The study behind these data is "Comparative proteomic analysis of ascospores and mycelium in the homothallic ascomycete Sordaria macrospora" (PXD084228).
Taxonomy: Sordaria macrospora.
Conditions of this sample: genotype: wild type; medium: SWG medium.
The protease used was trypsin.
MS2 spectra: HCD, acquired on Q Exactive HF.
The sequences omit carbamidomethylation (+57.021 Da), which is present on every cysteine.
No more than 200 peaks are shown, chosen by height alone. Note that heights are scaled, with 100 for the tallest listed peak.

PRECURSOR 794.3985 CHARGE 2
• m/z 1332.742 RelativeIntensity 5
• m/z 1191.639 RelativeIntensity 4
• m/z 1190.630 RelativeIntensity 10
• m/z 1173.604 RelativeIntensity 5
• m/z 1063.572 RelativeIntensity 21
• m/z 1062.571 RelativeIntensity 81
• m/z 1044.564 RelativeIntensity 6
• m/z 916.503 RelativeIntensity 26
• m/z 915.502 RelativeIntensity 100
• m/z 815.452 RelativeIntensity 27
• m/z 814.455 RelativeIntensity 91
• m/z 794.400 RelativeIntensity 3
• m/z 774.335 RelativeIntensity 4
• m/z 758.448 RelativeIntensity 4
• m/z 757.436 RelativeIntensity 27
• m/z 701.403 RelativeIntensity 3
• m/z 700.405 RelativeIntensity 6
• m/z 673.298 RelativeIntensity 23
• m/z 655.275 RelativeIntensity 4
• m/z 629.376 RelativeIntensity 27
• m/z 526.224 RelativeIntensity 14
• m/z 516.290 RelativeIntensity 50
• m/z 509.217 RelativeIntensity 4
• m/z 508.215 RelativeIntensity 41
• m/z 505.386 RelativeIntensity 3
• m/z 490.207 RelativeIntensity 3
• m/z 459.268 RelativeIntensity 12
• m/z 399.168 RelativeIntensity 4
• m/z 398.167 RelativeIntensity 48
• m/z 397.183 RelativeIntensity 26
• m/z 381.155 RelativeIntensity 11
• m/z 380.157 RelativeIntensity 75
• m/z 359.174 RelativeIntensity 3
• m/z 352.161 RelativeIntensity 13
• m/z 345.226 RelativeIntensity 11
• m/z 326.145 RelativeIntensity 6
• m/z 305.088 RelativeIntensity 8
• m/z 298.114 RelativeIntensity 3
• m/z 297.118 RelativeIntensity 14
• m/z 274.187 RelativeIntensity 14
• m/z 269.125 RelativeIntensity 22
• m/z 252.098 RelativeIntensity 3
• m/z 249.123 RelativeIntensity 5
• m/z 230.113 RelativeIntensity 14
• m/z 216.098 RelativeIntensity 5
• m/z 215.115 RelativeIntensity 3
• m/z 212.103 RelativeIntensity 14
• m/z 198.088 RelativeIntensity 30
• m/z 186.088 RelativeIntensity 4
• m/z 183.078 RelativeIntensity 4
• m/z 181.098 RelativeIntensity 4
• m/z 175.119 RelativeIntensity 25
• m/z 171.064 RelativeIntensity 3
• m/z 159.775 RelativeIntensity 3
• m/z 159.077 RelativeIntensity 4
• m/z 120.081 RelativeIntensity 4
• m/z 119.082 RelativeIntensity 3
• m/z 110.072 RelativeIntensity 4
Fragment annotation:
y10: 915.502
y9: 814.455
y11: 1062.571
b5-H2O: 380.157
y5: 516.290
b5: 398.167
b6-H2O: 508.215
GGT-H2O internal: 198.088
y6: 629.376
y8: 757.436
y9 13C: 815.452
y10 13C: 916.503
y1: 175.119
b7: 673.298
a4: 269.125
y11 13C: 1063.572
TQ internal: 230.113
b6: 526.224
a3: 212.103
y2: 274.187
b4: 297.118
y4: 459.268
y3: 345.226
y12: 1190.630
y7: 700.405
y11-H2O: 1044.564
y12-NH3: 1173.604
FT internal: 249.123
GGT internal: 216.098
b8: 774.335
b6-H2O 13C: 509.217
b2: 183.078
b5 13C: 399.168
y12 13C: 1191.639
immonium F: 120.081
NA internal: 186.088
b7-H2O: 655.275
GT internal: 159.077
precursor 2+: 794.400
y7 13C: 701.403
Peptide: (pyro)-QAGGTQFTGGALGNAVR (prob. 0.99)
Precursor mass error: +1.5 ppm; Share of listed intensity explained: 89%; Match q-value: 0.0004; Source protein: Eukaryotic translation initiation factor 3 subunit C (NIP1, A0A8S8ZJD4); Residues: 859-875; Protein's organism: Sordaria macrospora